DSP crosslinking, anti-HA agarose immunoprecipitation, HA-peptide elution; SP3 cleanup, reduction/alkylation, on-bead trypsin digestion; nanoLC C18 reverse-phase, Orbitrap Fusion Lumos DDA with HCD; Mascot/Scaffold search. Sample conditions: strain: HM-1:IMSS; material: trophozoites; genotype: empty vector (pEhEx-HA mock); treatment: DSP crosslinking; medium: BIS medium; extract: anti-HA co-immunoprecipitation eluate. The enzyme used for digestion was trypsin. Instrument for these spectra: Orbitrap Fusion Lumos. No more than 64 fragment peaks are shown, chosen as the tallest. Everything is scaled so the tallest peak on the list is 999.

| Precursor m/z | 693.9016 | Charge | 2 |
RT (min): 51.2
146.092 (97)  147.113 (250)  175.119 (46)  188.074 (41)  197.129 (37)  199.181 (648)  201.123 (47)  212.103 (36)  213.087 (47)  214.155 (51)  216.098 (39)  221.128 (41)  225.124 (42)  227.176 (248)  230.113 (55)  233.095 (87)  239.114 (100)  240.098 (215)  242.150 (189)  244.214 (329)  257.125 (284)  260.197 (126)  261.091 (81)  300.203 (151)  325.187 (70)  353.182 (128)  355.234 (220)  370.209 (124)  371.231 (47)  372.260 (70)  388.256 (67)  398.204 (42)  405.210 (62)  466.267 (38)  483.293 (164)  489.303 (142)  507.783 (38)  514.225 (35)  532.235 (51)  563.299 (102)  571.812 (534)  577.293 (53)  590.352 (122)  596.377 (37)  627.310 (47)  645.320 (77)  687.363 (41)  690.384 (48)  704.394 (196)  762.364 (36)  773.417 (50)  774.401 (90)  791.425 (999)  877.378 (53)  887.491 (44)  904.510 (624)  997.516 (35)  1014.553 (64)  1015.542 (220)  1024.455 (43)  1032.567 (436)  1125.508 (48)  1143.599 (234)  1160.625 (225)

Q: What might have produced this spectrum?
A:
  LLQQISNTTQLK, probability 0.99

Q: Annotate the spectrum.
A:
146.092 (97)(n/a)  147.113 (250)(y(1))  175.119 (46)(n/a)  188.074 (41)(n/a)  197.129 (37)(n/a)  199.181 (648)(a(2))  201.123 (47)(IS internal)  212.103 (36)(TQ-H2O internal)  213.087 (47)(n/a)  214.155 (51)(LQ-CO internal)  216.098 (39)(NT internal)  221.128 (41)(n/a)  225.124 (42)(n/a)  227.176 (248)(b(2))  230.113 (55)(TQ internal)  233.095 (87)(n/a)  239.114 (100)(n/a)  240.098 (215)(n/a)  242.150 (189)(LQ internal)  244.214 (329)(n/a)  257.125 (284)(QQ internal)  260.197 (126)(y(2))  261.091 (81)(n/a)  300.203 (151)(n/a)  325.187 (70)(n/a)  353.182 (128)(n/a)  355.234 (220)(b(3))  370.209 (124)(LQQ internal)  371.231 (47)(y(3)-NH3)  372.260 (70)(n/a)  388.256 (67)(y(3))  398.204 (42)(n/a)  405.210 (62)(n/a)  466.267 (38)(b(4)-NH3)  483.293 (164)(b(4))  489.303 (142)(y(4))  507.783 (38)(y(9)-H2O++)  514.225 (35)(n/a)  532.235 (51)(n/a)  563.299 (102)(n/a)  571.812 (534)(y(10)-H2O++)  577.293 (53)(n/a)  590.352 (122)(y(5))  596.377 (37)(b(5))  627.310 (47)(n/a)  645.320 (77)(n/a)  687.363 (41)(y(6)-NH3)  690.384 (48)(n/a)  704.394 (196)(y(6))  762.364 (36)(n/a)  773.417 (50)(y(7)-H2O)  774.401 (90)(y(7)-NH3)  791.425 (999)(y(7))  877.378 (53)(n/a)  887.491 (44)(y(8)-NH3)  904.510 (624)(y(8))  997.516 (35)(n/a)  1014.553 (64)(y(9)-H2O)  1015.542 (220)(y(9)-NH3)  1024.455 (43)(n/a)  1032.567 (436)(y(9))  1125.508 (48)(n/a)  1143.599 (234)(y(10)-NH3)  1160.625 (225)(y(10))

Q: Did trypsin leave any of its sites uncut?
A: There are none.

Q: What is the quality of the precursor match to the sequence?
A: Error in ppm: +0.6 (calculated m/z 693.9012).

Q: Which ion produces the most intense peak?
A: That peak, m/z 791.425, is y(7): the last 7 residues (SNTTQLK), charge 1+.